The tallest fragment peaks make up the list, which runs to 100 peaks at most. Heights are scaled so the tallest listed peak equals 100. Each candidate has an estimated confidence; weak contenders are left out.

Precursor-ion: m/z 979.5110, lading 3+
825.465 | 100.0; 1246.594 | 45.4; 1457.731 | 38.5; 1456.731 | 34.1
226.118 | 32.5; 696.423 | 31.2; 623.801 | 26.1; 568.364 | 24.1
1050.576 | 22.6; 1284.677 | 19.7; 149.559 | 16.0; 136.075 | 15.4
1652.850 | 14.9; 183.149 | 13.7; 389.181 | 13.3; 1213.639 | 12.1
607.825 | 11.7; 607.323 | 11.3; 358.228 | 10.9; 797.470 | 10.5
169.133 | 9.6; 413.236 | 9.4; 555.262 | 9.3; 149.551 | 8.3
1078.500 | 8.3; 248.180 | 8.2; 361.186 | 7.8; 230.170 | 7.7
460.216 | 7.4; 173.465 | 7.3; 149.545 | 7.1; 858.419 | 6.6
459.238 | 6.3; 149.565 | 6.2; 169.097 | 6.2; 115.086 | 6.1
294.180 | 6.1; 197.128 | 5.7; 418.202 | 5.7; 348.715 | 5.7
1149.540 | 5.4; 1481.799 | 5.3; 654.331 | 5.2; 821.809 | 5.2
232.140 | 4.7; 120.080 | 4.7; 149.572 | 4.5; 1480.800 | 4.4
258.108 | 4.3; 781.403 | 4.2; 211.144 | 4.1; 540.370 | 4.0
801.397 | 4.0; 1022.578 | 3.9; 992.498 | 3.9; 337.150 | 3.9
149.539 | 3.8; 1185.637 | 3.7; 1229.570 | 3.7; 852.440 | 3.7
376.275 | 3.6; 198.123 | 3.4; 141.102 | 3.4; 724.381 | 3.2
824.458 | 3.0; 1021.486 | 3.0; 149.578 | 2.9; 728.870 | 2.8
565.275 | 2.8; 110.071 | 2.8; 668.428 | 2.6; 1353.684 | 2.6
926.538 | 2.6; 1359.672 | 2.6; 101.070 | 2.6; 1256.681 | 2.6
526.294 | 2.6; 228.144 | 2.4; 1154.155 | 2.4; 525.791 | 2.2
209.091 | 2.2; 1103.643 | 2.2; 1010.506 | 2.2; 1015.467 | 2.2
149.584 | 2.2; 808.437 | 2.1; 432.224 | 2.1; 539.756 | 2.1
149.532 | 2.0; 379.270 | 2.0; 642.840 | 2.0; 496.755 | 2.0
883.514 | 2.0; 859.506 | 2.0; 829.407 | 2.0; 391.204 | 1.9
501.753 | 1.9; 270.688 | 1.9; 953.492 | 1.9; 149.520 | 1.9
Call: [+229.1629]-GAPIQEPQYAPVPIPAGYGFVHGEGR
Confidence in the match: high
PTMs: a TMT 6/10/11-plex tag on the N-terminus; Calculated monoisotopic mass: 2935.5184 Da; Mass error: -2.4 ppm; Share of listed intensity explained: 76%; Backbone bonds with an ion: 20 of 25; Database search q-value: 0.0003; Protein: Uncharacterized protein (CTHT_0011520, G0S0W9); Position in protein: 1392-1417; Precursor neutral mass: 2935.511 Da; Order not shown by the fragments: G1-A2, P3-I4, P7-Q8, P11-V12, G25-R26
Matched peaks: 101.070: Q immonium; 110.071: H immonium; 120.080: F immonium; 136.075: Y immonium; 141.102: internal AP-CO; 169.097: internal AP; 169.133: internal PV-CO; 183.149: internal PI-CO; 197.128: internal PV; 198.123: internal PQ-CO; 211.144: internal PI; 226.118: internal PQ; 230.170: cleaved tag; 232.140: y(2); 258.108: internal QE; 294.180: internal PVP; 358.228: b(2); 361.186: y(3); 389.181: internal PQY; 418.202: y(4); 460.216: internal PQYA; 539.756: y(10)^2; 540.370: a(4); 555.262: y(5); 568.364: b(4); 623.801: y(12)^2; 654.331: y(6); 668.428: a(5); 696.423: b(5); 728.870: y(14)^2; 797.470: a(6); 801.397: y(7); 808.437: b(6)-NH3; 825.465: b(6); 858.419: y(8); 1021.486: y(9); 1022.578: a(8); 1050.576: b(8); 1078.500: y(10); 1149.540: y(11); 1185.637: a(9); 1213.639: b(9); 1229.570: y(12)-NH3; 1246.594: y(12); 1256.681: a(10); 1284.677: b(10); 1359.672: y(13); 1456.731: y(14); 1457.731: y(14) M+1; 1480.800: b(12); 1481.799: b(12) M+1; 1652.850: y(16)

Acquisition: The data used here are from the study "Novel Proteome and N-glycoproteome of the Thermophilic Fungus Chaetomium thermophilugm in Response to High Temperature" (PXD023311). The biological source of the sample is Thermochaetoides thermophila. Sample details: strain: CGMCC 3.17990; material: mycelium; medium: CCM medium; time: 3 days growth; temperature: 30, 50 and 55 °C mixed in one TMT set; fraction: 8. Digested with trypsin. These are HCD spectra acquired on Q Exactive Plus.